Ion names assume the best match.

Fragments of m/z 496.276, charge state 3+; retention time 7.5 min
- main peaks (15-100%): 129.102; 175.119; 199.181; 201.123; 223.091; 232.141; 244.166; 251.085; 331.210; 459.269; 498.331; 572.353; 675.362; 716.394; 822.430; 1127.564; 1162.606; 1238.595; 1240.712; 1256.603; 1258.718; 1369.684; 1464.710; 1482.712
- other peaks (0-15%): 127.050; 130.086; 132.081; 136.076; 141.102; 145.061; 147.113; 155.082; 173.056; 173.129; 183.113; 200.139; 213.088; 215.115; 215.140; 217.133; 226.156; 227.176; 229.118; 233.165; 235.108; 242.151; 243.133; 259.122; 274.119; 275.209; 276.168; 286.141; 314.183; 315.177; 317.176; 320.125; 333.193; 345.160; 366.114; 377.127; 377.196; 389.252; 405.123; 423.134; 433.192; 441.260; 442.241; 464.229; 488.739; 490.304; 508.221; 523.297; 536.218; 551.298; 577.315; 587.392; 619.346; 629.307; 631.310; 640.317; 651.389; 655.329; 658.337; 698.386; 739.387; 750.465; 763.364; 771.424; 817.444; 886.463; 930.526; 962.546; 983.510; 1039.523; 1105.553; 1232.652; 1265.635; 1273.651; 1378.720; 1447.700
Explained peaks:
a2: 201.123
y6: 716.394
y1: 175.119
y11-H2O: 1240.712
y11: 1258.718
y4: 490.304
b2: 229.118
y8: 930.526
y7: 817.444
b7: 771.424
y5: 619.346
y6-H2O: 698.386
y3: 389.252
y2: 276.168
Top candidate: DLEAKLTPETLTR - 0.90
Chemical formula: C64H111N17O23
Explained intensity: 13%
Cleavages seen: 9 of 12
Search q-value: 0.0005
Precursor neutral mass: 1485.806 Da
Residues the ladder does not order: D1-L2, E3-K5

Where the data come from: Enzyme used for proteolysis: trypsin. Instrument: Q Exactive.